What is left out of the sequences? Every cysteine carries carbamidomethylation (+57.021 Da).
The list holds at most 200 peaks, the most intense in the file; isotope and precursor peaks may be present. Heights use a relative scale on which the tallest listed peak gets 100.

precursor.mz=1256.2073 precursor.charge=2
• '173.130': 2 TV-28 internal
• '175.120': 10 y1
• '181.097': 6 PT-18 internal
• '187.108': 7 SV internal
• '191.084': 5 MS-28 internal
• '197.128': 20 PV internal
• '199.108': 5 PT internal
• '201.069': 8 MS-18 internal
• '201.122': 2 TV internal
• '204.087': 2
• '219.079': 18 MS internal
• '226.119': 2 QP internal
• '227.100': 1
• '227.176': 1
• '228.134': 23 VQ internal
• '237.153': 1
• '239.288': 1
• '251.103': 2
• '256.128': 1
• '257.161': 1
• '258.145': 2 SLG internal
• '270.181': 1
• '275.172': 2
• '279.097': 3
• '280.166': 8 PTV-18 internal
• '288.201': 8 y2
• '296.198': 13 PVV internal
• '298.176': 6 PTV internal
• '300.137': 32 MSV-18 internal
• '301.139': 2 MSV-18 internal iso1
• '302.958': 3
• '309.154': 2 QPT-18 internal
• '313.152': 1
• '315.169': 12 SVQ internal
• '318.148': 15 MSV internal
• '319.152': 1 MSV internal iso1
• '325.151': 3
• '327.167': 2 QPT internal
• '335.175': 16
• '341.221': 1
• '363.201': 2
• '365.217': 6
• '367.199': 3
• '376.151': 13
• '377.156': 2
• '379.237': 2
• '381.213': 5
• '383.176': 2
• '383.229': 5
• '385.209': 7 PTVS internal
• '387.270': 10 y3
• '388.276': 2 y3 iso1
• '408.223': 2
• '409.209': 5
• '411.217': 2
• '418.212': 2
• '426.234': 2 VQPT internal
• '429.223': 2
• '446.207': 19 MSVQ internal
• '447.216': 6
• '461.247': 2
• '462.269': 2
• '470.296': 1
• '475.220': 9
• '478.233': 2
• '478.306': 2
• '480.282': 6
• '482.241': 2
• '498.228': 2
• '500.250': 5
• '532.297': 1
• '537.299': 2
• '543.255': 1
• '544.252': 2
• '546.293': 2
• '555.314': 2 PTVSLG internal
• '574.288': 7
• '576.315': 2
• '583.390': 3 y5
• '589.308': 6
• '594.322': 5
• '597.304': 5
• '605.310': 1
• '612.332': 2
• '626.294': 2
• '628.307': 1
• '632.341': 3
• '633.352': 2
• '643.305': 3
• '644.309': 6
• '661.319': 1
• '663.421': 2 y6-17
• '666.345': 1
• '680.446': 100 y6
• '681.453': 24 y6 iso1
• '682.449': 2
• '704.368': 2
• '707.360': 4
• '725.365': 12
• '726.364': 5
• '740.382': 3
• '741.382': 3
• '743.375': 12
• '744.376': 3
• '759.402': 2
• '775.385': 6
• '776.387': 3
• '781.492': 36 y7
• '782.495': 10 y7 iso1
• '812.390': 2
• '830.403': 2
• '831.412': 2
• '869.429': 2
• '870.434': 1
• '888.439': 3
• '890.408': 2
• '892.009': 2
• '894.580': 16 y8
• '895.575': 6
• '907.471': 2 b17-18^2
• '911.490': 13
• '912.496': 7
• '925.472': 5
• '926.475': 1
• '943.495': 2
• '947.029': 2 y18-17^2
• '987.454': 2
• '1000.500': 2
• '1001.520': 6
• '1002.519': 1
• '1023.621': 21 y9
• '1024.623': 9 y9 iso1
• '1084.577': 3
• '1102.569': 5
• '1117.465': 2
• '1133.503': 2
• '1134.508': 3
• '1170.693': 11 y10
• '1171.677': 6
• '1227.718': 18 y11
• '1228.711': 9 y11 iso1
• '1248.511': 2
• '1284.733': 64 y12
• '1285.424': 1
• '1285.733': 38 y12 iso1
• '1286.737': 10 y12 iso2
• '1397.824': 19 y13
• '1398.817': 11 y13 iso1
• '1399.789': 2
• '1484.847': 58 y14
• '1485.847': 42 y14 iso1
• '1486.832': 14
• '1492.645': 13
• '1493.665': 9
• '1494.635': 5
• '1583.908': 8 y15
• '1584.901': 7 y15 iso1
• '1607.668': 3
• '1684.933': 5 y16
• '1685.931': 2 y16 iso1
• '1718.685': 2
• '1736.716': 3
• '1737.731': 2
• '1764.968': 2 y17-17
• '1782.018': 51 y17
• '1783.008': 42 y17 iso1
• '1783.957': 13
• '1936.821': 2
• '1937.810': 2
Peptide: (carb)-LKMSVQPTVSLGGFEITPPVVLR, firm, 98%
Elemental formula: C114H191N29O32S | Theoretical neutral mass: 2510.3931 Da | Error: +2.8 ppm | Explained intensity: 68% | Protein match: Nucleophosmin (NPM1, P06748) | Residues: 79-101 | Organism: Homo sapiens

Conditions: The sample was taken from Homo sapiens. The sample: material: cell line; strain: HEYA8. Fragmentation | HCD.